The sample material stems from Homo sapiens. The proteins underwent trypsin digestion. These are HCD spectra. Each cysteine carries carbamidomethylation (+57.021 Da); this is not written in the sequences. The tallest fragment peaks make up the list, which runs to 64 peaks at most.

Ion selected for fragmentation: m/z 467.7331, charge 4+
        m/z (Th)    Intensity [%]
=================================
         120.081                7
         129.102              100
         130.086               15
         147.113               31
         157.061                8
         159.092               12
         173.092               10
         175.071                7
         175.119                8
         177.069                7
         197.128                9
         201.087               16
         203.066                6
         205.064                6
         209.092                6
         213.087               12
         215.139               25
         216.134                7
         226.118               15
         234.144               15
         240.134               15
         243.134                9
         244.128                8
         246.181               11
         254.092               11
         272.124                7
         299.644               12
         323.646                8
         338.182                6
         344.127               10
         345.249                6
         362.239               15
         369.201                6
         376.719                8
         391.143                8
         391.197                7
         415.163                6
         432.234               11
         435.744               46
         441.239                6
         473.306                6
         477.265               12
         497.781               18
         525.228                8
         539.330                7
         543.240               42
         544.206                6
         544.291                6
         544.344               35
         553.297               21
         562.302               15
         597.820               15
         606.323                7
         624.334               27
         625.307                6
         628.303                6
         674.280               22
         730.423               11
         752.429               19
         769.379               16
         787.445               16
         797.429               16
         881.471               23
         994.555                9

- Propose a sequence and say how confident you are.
  SDKPDMAEIEKFDKSK (prob. 99%)

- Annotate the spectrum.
  m/z 120.081: immonium F
m/z 129.102: y1-H2O
m/z 130.086: y1-NH3
m/z 147.113: y1
m/z 173.092: internal AE-CO
m/z 175.071: a2
m/z 201.087: internal AE
m/z 203.066: b2
m/z 213.087: internal PD
m/z 215.139: internal EI-CO
m/z 216.134: y2-H2O
m/z 234.144: y2
m/z 243.134: internal EI
m/z 244.128: internal DK
m/z 272.124: b5++
m/z 344.127: internal PDM
m/z 362.239: y3
m/z 376.719: y6++
m/z 391.197: internal KFD
m/z 415.163: internal PDMA
m/z 432.234: y7-H2O++
m/z 441.239: y7++
m/z 477.265: y4
m/z 497.781: y8++
m/z 525.228: b5-H2O
m/z 543.240: b5
m/z 544.206: internal PDMAE
m/z 553.297: y9-H2O++
m/z 562.302: y9++
m/z 597.820: y10++
m/z 606.323: y5-H2O
m/z 624.334: y5
m/z 674.280: b6
m/z 752.429: y6
m/z 769.379: y13++
m/z 881.471: y7
m/z 994.555: y8